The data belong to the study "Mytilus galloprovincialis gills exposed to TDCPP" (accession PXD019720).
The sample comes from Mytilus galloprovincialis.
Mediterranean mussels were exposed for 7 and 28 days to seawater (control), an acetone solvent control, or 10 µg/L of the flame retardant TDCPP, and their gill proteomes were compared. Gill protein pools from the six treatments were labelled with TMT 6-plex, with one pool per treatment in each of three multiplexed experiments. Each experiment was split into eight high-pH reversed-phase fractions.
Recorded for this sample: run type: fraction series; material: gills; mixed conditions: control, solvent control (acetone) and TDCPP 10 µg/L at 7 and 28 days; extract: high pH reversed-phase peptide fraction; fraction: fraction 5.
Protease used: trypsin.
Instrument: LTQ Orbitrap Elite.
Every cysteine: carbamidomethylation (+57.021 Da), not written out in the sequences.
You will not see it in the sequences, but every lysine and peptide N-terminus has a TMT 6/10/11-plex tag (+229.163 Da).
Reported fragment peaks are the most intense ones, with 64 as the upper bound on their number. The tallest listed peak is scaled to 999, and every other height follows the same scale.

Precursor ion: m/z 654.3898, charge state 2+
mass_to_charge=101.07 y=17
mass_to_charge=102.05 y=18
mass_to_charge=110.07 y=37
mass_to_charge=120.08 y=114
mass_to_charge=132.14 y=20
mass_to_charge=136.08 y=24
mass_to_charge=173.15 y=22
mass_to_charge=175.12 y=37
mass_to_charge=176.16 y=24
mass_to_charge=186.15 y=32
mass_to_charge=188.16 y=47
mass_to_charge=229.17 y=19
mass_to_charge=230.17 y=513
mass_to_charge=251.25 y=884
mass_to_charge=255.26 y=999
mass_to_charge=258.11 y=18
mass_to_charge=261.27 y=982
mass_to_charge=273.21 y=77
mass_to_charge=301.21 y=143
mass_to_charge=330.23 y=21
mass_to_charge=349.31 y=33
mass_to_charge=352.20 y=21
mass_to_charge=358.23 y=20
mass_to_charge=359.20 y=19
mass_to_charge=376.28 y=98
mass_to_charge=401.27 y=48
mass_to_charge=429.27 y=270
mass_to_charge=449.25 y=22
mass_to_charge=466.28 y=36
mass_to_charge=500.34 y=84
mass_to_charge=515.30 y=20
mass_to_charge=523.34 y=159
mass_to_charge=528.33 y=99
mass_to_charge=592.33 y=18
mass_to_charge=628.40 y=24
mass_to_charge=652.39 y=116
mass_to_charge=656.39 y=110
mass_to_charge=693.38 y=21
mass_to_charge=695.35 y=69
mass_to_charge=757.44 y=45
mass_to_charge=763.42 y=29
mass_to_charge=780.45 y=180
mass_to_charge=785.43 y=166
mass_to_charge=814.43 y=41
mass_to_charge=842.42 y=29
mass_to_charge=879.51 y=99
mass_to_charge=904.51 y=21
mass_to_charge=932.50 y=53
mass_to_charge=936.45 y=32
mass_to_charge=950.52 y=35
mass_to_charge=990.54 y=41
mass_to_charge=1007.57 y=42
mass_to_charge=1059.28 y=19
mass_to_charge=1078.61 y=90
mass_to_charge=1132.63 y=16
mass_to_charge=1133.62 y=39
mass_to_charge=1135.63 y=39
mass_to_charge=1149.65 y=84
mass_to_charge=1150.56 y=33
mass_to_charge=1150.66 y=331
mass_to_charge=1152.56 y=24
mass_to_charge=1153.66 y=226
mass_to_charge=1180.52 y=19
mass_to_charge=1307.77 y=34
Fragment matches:
- 376.28: y1
- 523.34: y2
- 652.39: y3
- 780.45: y4
- 879.51: y5
- 1007.57: y6
- 301.21: b1
- 429.27: b2
- 528.33: b3
- 656.39: b4
- 785.43: b5
- 932.50: b6
- 763.42: y4-17
- 990.54: y6-17
- 273.21: a1
- 401.27: a2
- 500.34: a3
- 628.40: a4
- 757.44: a5
- 904.51: a6
- 1307.77: prec
- 101.07: imm Q
- 102.05: imm E
- 120.08: imm F
- 230.17: cleaved tag
Peptide matches:
1. AQVQEFK, probability 0.99
Modifications: only the fixed ones; Chemical formula: C54[13C]8H100N12[15N]2O16; Precursor error: -0.0 ppm; Intensity explained: 37%; Backbone bonds with an ion: 6 of 6; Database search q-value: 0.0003; From protein: EF-hand domain-containing protein (MGAL_10B011926, A0A8B6EFV5); Location: 11-17; Protein's organism: Mytilus galloprovincialis; Observed mass: 1306.765 Da; Order taken from the database: none